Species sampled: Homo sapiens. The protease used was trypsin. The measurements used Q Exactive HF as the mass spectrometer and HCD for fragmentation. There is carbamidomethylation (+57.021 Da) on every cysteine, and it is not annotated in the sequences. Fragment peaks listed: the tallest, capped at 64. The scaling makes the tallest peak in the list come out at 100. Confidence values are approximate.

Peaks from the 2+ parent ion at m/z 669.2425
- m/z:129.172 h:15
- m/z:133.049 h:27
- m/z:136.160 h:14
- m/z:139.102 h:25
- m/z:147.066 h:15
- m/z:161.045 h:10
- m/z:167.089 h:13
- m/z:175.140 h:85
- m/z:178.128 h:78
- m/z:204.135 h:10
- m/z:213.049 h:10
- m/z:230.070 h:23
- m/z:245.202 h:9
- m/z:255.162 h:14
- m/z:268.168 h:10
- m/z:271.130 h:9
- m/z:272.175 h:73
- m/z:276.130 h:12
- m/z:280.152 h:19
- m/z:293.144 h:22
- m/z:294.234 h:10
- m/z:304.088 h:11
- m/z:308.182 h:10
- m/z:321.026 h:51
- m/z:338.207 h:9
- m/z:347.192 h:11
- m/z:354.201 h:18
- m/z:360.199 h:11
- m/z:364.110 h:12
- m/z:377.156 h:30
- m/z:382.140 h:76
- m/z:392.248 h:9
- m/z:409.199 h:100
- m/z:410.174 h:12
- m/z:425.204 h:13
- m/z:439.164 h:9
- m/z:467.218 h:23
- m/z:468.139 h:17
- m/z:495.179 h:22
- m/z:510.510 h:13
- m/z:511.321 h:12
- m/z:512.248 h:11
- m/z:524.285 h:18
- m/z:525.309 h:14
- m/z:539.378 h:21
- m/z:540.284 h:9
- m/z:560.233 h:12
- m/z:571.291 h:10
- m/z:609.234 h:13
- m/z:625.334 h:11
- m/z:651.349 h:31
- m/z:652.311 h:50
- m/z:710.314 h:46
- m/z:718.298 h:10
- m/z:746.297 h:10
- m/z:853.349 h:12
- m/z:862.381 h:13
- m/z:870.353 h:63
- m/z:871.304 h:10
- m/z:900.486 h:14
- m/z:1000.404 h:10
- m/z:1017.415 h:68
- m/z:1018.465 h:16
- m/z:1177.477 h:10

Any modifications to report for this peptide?
No reportable modification.

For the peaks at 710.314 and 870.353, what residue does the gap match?
The difference is 160.039, which corresponds to cysteine (C) with carbamidomethylation, residue mass 160.031.

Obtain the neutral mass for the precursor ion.
Computed: 1336.470 Da. Method: (m/z − 1.00728) × 2.

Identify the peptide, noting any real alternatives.
CCFCGEDHPR
Probability correct: 0.99

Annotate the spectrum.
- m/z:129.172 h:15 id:none
- m/z:133.049 h:27 id:none
- m/z:136.160 h:14 id:none
- m/z:139.102 h:25 id:none
- m/z:147.066 h:15 id:none
- m/z:161.045 h:10 id:none
- m/z:167.089 h:13 id:none
- m/z:175.140 h:85 id:none
- m/z:178.128 h:78 id:none
- m/z:204.135 h:10 id:none
- m/z:213.049 h:10 id:none
- m/z:230.070 h:23 id:none
- m/z:245.202 h:9 id:none
- m/z:255.162 h:14 id:none
- m/z:268.168 h:10 id:none
- m/z:271.130 h:9 id:none
- m/z:272.175 h:73 id:y2
- m/z:276.130 h:12 id:none
- m/z:280.152 h:19 id:none
- m/z:293.144 h:22 id:none
- m/z:294.234 h:10 id:none
- m/z:304.088 h:11 id:none
- m/z:308.182 h:10 id:none
- m/z:321.026 h:51 id:none
- m/z:338.207 h:9 id:none
- m/z:347.192 h:11 id:none
- m/z:354.201 h:18 id:none
- m/z:360.199 h:11 id:none
- m/z:364.110 h:12 id:none
- m/z:377.156 h:30 id:none
- m/z:382.140 h:76 id:internal EDH
- m/z:392.248 h:9 id:none
- m/z:409.199 h:100 id:none
- m/z:410.174 h:12 id:none
- m/z:425.204 h:13 id:none
- m/z:439.164 h:9 id:internal GEDH
- m/z:467.218 h:23 id:none
- m/z:468.139 h:17 id:b3
- m/z:495.179 h:22 id:none
- m/z:510.510 h:13 id:none
- m/z:511.321 h:12 id:none
- m/z:512.248 h:11 id:none
- m/z:524.285 h:18 id:none
- m/z:525.309 h:14 id:none
- m/z:539.378 h:21 id:none
- m/z:540.284 h:9 id:none
- m/z:560.233 h:12 id:none
- m/z:571.291 h:10 id:none
- m/z:609.234 h:13 id:none
- m/z:625.334 h:11 id:none
- m/z:651.349 h:31 id:none
- m/z:652.311 h:50 id:none
- m/z:710.314 h:46 id:y6
- m/z:718.298 h:10 id:none
- m/z:746.297 h:10 id:none
- m/z:853.349 h:12 id:y7-NH3
- m/z:862.381 h:13 id:none
- m/z:870.353 h:63 id:y7
- m/z:871.304 h:10 id:none
- m/z:900.486 h:14 id:none
- m/z:1000.404 h:10 id:y8-NH3
- m/z:1017.415 h:68 id:y8
- m/z:1018.465 h:16 id:none
- m/z:1177.477 h:10 id:y9

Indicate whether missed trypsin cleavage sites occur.
Count: 0.

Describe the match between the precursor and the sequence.
Since the calculated m/z is 669.2446, the error works out to -3.2 ppm.